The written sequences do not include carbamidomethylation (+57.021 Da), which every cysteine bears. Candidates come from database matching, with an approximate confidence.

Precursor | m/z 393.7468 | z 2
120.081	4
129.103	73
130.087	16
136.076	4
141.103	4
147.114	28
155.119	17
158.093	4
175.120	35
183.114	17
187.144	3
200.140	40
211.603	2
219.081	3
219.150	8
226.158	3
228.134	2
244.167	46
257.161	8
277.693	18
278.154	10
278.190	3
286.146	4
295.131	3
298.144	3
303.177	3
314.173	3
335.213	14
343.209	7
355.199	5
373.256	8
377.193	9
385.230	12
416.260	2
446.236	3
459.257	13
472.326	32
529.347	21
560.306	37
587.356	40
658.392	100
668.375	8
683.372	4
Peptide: KADVVVR
Match probability: 0.99
Runners-up: none found
Formula: C34H63N11O10
Precursor mass error: +3.9 ppm
Share of listed intensity explained: 45%
Order not fixed by the main ion series: none
Assignments:
120.081	4 = unknown
129.103	73 = unknown
130.087	16 = unknown
136.076	4 = unknown
141.103	4 = unknown
147.114	28 = unknown
155.119	17 = unknown
158.093	4 = y1-NH3
175.120	35 = y1
183.114	17 = b2-NH3
187.144	3 = unknown
200.140	40 = b2
211.603	2 = unknown
219.081	3 = unknown
219.150	8 = unknown
226.158	3 = unknown
228.134	2 = unknown
244.167	46 = unknown
257.161	8 = y2-NH3
277.693	18 = unknown
278.154	10 = unknown
278.190	3 = unknown
286.146	4 = unknown
295.131	3 = unknown
298.144	3 = b3-NH3
303.177	3 = unknown
314.173	3 = int(DVV)
335.213	14 = unknown
343.209	7 = unknown
355.199	5 = unknown
373.256	8 = y3
377.193	9 = unknown
385.230	12 = precursor-NH3²⁺
416.260	2 = unknown
446.236	3 = unknown
459.257	13 = unknown
472.326	32 = y4
529.347	21 = unknown
560.306	37 = unknown
587.356	40 = y5
658.392	100 = y6
668.375	8 = unknown
683.372	4 = unknown

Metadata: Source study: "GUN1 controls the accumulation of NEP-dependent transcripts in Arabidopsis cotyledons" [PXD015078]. The specimen is from Arabidopsis thaliana. Experimental condition: strain: Col-0; genotype: wild type; material: seedlings (cotyledons); treatment: none (no lincomycin); time: 6 days after sowing; extract: soluble protein fraction. Proteins were digested with trypsin. Spectrometer: Q Exactive.